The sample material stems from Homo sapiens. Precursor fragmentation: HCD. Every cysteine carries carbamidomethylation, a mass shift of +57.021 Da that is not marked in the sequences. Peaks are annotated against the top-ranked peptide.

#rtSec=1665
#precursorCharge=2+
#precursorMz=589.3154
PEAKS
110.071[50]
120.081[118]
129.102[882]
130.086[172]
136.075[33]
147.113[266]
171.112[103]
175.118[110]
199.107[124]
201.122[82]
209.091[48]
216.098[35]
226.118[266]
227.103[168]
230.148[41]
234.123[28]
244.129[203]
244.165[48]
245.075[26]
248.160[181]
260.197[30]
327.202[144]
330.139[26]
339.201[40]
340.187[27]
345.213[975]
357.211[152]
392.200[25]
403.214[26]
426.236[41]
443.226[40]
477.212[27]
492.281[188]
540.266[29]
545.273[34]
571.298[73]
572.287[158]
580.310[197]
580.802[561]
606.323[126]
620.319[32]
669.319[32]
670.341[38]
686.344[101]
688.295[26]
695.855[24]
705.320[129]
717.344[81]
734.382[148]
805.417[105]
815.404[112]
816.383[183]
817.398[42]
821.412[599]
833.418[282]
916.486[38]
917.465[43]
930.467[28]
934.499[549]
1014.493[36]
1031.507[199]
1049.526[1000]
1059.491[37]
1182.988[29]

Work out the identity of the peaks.
y1 +K 147.113; y2 +T 248.160; y3 +P 345.213; y4 +F 492.281; y5 +N 606.323; y6 +Q 734.382; y7 +S 821.412; y8 +L 934.499; y9 +D 1049.526; b2 +KD 244.129; b3 +L 357.211; b6 +SQN 686.344; b7 +F 833.418; b8 +P 930.467; b9 +T 1031.507; y1-18 129.102; y1-17 130.086; y2-18 230.148; y3-18 327.202; y8-18 916.486; y8-17 917.465; b2-18 226.118; b2-17 227.103; b3-18 339.201; b3-17 340.187; b4-18 426.236; b6-17 669.319; b7-18 815.404; b7-17 816.383; b9-17 1014.493; a7 805.417; precursor-18^2 580.310; precursor-17^2 580.802; PT-28 internal 171.112; PT internal 199.107; LS internal 201.122; SQ internal 216.098; SQN internal 330.139; LSQN internal 443.226; SQNF internal 477.212; Imm-F 120.081

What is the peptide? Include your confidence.
KDLSQNFPTK
ID confidence: almost certain, 99%

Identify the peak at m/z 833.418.
m/z 833.418 is identified as b7, representing the first 7 residues (KDLSQNF), charge 1+.

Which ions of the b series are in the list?
b2, b3, b6, b7, b8 and b9.

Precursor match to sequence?
m/z calculated: 589.3142. Resulting error: +2.0 ppm.

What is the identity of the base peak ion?
Identity of m/z 1049.526: y9 - the last 9 residues (DLSQNFPTK), charge 1+.